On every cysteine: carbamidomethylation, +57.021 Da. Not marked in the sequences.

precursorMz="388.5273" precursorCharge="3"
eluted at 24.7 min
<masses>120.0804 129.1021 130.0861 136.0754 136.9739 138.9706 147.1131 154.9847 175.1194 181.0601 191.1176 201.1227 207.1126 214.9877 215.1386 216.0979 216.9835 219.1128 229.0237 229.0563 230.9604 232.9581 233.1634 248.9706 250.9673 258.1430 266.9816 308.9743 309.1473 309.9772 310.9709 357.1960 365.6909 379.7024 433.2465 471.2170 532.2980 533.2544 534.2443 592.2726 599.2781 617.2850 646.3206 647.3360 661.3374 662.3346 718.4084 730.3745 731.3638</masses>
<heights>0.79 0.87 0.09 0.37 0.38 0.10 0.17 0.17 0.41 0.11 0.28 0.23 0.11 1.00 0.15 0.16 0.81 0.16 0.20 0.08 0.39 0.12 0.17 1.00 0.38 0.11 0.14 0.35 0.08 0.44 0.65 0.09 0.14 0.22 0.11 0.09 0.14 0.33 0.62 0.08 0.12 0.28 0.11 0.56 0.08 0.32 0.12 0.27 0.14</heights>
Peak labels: 175.12 is y1 +R; 617.29 is y5; 309.15 is y5++; 730.37 is y6 +I; 365.69 is y6++; 731.36 is b7; 599.28 is y5-H2O; 129.10 is a2; 136.08 is imm(Y)
Proposed sequence: GVNYIPSEER
Probability correct: 90%
PTMs: none
Formula: C50H78N14O18
Monoisotopic mass: 1162.5619 Da
Error: -1.5 ppm
Matched intensity: 19%
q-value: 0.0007
From protein: FERM and PDZ domain-containing protein 4 (FRMPD4, Q14CM0)
Measured neutral mass: 1162.560 Da
Stretches of unproven order: G1-Y4, P6-S7

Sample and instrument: The sample derives from Homo sapiens. Proteolytic enzyme: trypsin. Setup: Orbitrap Eclipse, HCD.